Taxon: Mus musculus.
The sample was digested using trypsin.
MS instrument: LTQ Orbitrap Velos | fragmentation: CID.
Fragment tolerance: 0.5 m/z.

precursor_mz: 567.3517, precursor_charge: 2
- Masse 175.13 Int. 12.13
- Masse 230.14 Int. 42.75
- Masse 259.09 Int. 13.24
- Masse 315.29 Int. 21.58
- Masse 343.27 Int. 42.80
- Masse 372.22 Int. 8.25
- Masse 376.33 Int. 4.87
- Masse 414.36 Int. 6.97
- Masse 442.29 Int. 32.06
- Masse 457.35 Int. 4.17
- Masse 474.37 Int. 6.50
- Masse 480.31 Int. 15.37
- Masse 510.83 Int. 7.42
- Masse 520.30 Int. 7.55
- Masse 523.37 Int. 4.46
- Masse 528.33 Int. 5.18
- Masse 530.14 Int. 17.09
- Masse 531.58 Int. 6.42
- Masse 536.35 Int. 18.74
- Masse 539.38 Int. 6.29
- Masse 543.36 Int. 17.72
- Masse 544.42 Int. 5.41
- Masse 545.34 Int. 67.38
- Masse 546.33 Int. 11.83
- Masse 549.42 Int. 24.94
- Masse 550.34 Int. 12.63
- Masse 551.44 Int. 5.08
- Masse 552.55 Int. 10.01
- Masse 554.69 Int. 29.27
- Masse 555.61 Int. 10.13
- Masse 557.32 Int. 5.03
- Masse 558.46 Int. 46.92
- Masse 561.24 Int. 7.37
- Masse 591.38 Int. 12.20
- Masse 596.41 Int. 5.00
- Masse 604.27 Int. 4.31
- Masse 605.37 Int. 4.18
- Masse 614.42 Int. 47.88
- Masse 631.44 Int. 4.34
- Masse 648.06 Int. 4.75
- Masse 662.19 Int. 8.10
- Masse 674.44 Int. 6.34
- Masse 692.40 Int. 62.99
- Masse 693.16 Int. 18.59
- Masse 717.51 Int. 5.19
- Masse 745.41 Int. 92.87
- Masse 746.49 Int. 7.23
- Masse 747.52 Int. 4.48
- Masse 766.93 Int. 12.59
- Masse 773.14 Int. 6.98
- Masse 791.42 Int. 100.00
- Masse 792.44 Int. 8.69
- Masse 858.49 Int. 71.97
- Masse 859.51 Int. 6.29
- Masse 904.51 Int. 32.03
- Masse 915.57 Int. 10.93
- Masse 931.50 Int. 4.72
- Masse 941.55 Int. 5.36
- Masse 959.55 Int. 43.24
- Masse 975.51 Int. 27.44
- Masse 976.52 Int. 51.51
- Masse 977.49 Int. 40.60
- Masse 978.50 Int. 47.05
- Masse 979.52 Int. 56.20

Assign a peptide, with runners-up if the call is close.
(tmt)-LVTAMLTR, very high, 99%

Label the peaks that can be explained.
[(175.13, "y1"), (259.09, "y2-NH3"), (315.29, "a1"), (343.27, "b1"), (372.22, "y3-NH3"), (414.36, "a2"), (442.29, "b2"), (520.30, "y4"), (543.36, "b3"), (544.42, "b3 isotope"), (558.46, "precursor-H2O++"), (591.38, "y5"), (596.41, "b4-H2O"), (614.42, "b4"), (674.44, "y6-H2O"), (692.40, "y6"), (717.51, "a5"), (745.41, "b5"), (746.49, "b5 isotope"), (791.42, "y7"), (792.44, "y7 isotope"), (858.49, "b6"), (859.51, "b6 isotope"), (941.55, "b7-H2O"), (959.55, "b7")]

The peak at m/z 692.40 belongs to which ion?
Assignment for m/z 692.40: y6, i.e. the last 6 residues (TAMLTR), charge 1+.

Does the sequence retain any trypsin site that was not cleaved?
No site was missed.

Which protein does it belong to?
Neuroblastoma amplified sequence (Nbas, E9Q411), residues 2185 to 2192.

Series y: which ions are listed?
y1, y4, y5, y6 and y7.